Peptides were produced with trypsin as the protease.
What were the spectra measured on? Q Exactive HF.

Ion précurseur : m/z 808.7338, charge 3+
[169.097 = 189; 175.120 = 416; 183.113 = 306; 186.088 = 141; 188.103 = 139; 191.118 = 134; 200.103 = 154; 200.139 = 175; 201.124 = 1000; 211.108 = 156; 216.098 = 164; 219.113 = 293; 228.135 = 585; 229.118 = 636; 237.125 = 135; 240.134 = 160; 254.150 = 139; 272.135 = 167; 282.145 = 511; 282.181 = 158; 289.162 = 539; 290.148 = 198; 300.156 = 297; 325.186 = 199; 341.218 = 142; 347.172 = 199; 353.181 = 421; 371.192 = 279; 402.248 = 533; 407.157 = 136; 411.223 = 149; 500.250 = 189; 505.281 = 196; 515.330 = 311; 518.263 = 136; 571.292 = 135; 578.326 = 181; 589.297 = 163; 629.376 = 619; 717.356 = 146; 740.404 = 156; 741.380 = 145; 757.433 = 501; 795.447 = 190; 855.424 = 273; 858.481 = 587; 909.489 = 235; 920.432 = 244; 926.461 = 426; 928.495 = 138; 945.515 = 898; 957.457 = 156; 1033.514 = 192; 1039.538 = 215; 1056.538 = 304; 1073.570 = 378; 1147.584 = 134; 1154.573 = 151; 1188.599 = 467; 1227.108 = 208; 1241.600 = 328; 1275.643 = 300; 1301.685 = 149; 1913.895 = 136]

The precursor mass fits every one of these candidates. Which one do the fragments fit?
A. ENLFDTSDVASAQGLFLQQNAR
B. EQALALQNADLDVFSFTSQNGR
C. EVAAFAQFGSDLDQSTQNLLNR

C. b and y ions with a match: 1 for A, 1 for B and 17 for C.

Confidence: confident
What each peak is:
m/z 175.120: y1
m/z 289.162: y2
m/z 402.248: y3
m/z 515.330: y4
m/z 629.376: y5
m/z 757.433: y6
m/z 858.481: y7
m/z 945.515: y8
m/z 1073.570: y9
m/z 1188.599: y10
m/z 1301.685: y11
m/z 229.118: b2
m/z 300.156: b3
m/z 371.192: b4
m/z 518.263: b5
m/z 589.297: b6
m/z 717.356: b7
m/z 272.135: y2-NH3
m/z 740.404: y6-NH3
m/z 928.495: y8-NH3
m/z 1056.538: y9-NH3
m/z 211.108: b2-H2O
m/z 282.145: b3-H2O
m/z 353.181: b4-H2O
m/z 500.250: b5-H2O
m/z 571.292: b6-H2O
m/z 201.124: a2
m/z 188.103: internal QS-CO
m/z 191.118: internal AF-CO
m/z 200.103: internal AQ
m/z 200.139: internal NL-CO
m/z 216.098: internal QS
m/z 219.113: internal AF
m/z 228.135: internal NL
m/z 290.148: internal AAF
m/z 341.218: internal NLL
m/z 347.172: internal FAQ
m/z 407.157: internal FGSD
Likely also present: DLFSDIANYGSSTVK, charge 2, m/z 808.89; its peaks: y7 741.380, y8 855.424, y9 926.461, y10 1039.538, y11 1154.573, y12 1241.600